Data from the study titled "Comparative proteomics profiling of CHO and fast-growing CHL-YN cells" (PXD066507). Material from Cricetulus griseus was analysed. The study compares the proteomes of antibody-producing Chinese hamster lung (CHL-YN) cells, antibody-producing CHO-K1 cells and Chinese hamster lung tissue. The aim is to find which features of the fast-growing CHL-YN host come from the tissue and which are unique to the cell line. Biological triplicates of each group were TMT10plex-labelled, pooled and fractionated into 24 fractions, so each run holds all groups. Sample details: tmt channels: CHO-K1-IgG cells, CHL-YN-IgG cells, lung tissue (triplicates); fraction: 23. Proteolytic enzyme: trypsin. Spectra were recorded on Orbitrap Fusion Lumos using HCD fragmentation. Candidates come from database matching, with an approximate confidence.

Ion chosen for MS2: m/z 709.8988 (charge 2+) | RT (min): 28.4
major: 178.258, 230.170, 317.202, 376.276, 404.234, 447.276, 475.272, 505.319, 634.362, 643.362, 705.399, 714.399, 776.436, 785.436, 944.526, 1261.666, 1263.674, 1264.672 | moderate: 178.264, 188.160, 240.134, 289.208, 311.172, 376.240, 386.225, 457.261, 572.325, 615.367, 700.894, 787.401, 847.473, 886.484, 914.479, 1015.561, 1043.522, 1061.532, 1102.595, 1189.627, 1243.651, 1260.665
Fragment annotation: y1 (376.276), y2 (505.319), y3 (634.362), y4 (705.399), y5 (776.436), y6 (847.473), y7 (944.526), y8 (1015.561), y9 (1102.595), b1 (317.202), b2 (404.234), b3 (475.272), b4 (572.325), b5 (643.362), b6 (714.399), b7 (785.436), b8 (914.479), b9 (1043.522), b2-H2O (386.225), b3-H2O (457.261), a1 (289.208), a2 (376.240), a3 (447.276), a5 (615.367), a8 (886.484), parent-H2O(2+) (700.894), internal-APA (240.134), internal-APAA (311.172), intact tag (230.170)
Peptide: [TMT6plex]-SSAPAAAEEK[TMT6plex] (99%)
Chemical formula: C55[13C]8H105N13[15N]2O21; Precursor error: +0.8 ppm; Matched intensity: 77%; Backbone bonds with an ion: 9 of 9; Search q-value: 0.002; From protein: Large ribosomal subunit protein P2 (Rplp2, G3I3H2); Species: Cricetulus griseus; Precursor neutral mass: 1417.783 Da; Specificity: one end was not made by the enzyme